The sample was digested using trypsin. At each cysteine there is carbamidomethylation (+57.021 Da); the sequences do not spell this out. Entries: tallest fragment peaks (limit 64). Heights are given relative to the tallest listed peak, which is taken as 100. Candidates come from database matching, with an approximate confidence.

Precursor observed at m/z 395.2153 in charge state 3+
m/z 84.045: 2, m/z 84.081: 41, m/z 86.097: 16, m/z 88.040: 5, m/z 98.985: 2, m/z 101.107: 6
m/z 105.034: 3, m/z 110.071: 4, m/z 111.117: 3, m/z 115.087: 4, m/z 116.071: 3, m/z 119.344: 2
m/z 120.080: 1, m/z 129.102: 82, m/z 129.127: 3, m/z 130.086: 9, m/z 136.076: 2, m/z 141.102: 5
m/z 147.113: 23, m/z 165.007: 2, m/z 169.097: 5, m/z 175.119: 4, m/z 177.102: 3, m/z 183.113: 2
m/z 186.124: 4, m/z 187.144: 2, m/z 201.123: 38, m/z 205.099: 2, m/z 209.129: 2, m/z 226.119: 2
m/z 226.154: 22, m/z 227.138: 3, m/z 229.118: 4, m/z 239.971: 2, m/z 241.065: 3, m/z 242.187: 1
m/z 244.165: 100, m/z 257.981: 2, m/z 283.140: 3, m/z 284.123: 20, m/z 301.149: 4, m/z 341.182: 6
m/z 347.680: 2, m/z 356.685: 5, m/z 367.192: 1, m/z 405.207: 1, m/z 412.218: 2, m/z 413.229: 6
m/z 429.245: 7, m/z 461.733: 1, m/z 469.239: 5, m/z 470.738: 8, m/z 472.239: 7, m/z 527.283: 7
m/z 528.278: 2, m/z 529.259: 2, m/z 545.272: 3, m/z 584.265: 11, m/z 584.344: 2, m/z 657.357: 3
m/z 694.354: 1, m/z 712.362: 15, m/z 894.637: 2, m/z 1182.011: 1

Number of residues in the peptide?
Number of residues: 11.

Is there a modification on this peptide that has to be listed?
No modifications to list.

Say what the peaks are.
imm(K-NH3) at 84.081, imm(L/I) at 86.097, a1 at 88.040, imm(K) at 101.107, y1-H2O at 129.102, y1-NH3 at 130.086, internal-PA-CO at 141.102, y1 at 147.113, internal-PA at 169.097, internal-GK at 186.124, a2 at 201.123, y2-H2O at 226.154, y2-NH3 at 227.138, b2 at 229.118, internal-LK at 242.187, y2 at 244.165, internal-PAD at 284.123, internal-KDG at 301.149, y3-H2O at 341.182, y8-H2O^2 at 405.207, y4-H2O at 412.218, b8^2 at 413.229, internal-KDGK at 429.245, b9-H2O^2 at 461.733, b9^2 at 470.738, b4 at 472.239, y5 at 527.283, b5 at 529.259, b6 at 657.357

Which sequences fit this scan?
DLKDGKPADPK (prob. 0.99)

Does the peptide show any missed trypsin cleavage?
1, after K3.

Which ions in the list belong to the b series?
b2, b4, b5, b6, b8 and b9.